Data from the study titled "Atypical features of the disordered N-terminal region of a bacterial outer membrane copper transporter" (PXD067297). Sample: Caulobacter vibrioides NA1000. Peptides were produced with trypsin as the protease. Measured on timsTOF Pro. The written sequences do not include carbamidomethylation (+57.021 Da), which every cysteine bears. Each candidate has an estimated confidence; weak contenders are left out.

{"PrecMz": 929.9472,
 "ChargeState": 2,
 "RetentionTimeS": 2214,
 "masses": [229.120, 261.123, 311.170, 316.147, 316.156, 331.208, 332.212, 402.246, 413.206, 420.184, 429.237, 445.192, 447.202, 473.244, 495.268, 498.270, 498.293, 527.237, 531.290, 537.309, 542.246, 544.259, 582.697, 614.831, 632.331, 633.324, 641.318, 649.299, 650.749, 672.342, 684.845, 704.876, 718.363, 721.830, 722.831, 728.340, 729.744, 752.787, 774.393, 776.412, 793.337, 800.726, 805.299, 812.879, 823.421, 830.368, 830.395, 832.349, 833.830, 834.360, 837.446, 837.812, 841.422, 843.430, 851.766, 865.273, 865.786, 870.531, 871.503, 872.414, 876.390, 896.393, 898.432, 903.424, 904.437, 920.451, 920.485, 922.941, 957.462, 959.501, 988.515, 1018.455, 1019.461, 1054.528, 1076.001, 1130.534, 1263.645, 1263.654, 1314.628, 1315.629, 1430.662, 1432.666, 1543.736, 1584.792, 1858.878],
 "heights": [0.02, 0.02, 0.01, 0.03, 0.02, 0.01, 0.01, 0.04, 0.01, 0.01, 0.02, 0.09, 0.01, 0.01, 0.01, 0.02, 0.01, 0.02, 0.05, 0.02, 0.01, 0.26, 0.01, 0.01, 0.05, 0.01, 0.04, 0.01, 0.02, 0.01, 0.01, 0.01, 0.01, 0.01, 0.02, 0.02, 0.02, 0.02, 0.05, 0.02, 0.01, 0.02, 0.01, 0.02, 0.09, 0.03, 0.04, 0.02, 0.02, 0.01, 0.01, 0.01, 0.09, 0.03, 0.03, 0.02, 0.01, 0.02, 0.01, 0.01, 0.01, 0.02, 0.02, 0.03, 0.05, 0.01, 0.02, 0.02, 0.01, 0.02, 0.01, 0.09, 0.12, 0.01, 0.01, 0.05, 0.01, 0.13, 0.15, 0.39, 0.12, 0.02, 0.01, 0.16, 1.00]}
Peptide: VTDLDPSIN(+0.98)EGWEAGVR
Match confidence: high, 99%
Explained intensity: 60%
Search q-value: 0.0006
From protein: TonB-dependent receptor (CCNA_01859, A0A0H3C8C8)
Residues: 474-490
Residues the ladder does not order: V1-D3, G11-W12, G15-R17
Fragment matches: b(3)+ (316.15), y(3)+ (331.21), y(4)+ (402.25), int(LDPS) (413.21), b(4)+ (429.24), int(TDLD) (445.19), y(5)+ (531.29), int(PSIN(+0.98)E) (542.25), b(5)+ (544.26), b(6)+ (641.32), y(12)-H2O++ (649.30), b(7)+ (728.34), y(7)+ (774.39), b(8)-H2O+ (823.42), b(8)+ (841.42), y(8)+ (903.42), y(9)+ (1018.46), y(12)+ (1315.63), y(13)+ (1430.66), y(14)+ (1543.74), p+ (1858.88)